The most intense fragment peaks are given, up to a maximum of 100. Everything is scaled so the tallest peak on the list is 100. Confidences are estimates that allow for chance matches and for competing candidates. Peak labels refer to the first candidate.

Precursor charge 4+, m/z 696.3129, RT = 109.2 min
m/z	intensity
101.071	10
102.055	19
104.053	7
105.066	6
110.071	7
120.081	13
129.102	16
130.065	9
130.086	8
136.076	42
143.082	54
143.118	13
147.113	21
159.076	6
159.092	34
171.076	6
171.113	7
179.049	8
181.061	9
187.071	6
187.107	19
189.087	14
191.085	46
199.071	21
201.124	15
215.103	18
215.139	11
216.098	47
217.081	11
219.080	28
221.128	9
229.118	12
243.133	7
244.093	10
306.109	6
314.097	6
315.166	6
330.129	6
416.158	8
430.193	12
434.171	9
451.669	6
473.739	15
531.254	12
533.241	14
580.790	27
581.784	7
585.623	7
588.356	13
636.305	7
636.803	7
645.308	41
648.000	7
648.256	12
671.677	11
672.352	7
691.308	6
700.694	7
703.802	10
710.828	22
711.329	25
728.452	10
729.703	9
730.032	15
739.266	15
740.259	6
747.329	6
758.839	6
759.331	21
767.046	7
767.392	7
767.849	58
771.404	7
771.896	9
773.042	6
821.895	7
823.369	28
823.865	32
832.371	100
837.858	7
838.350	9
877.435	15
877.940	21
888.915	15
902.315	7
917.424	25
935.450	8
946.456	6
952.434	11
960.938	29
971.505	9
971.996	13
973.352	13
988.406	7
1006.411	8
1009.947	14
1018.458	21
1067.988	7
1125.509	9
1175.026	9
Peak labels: {"147.113": "y1", "588.356": "y4", "473.739": "y7++", "531.254": "y8++", "580.790": "y9++", "645.308": "y10++", "710.828": "y11++", "767.849": "y12++", "832.371": "y13++", "888.915": "y14++", "917.424": "y15++", "960.938": "y16++", "1018.458": "y17++", "1067.988": "y18++", "1125.509": "y19++", "1175.026": "y20++", "219.080": "b2", "306.109": "b3", "434.171": "b4", "533.241": "b5", "747.329": "b7", "1006.411": "b10", "129.102": "y1-H2O", "130.086": "y1-NH3", "636.305": "y10-H2O++", "636.803": "y10-NH3++", "758.839": "y12-H2O++", "759.331": "y12-NH3++", "823.369": "y13-H2O++", "823.865": "y13-NH3++", "952.434": "y16-NH3++", "1009.947": "y17-NH3++", "416.158": "b4-H2O", "988.406": "b10-H2O", "191.085": "a2", "143.118": "int. GI-CO", "171.113": "int. GI", "187.107": "int. VD-CO", "201.124": "int. EV-CO", "215.103": "int. VD", "215.139": "int. IE-CO", "216.098": "int. SQ", "229.118": "int. EV", "243.133": "int. IE", "244.093": "int. EN", "315.166": "int. SQV", "330.129": "int. DVD", "430.193": "int. SQVD", "101.071": "Q immonium", "102.055": "E immonium", "104.053": "M immonium", "711.329": "y11++ 13C"}
Proposed sequence: SMSQVDVDSGIENMEVDENDRREK
Match confidence: 99%
Other possibilities: none close
PTMs: none; Explained intensity: 64%; Source protein: Ubiquitin conjugation factor E4 B (UBE4B, O95155); Position in protein: 116-139; Order taken from the database: S1-M2, E18-D20, R21-E23

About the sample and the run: The sample originates from Homo sapiens. The sample: material: colorectal tissue, microdissected cells (FFPE); clinical group: adenoma. The enzyme used for digestion was trypsin. Tandem mass spectra were obtained by HCD.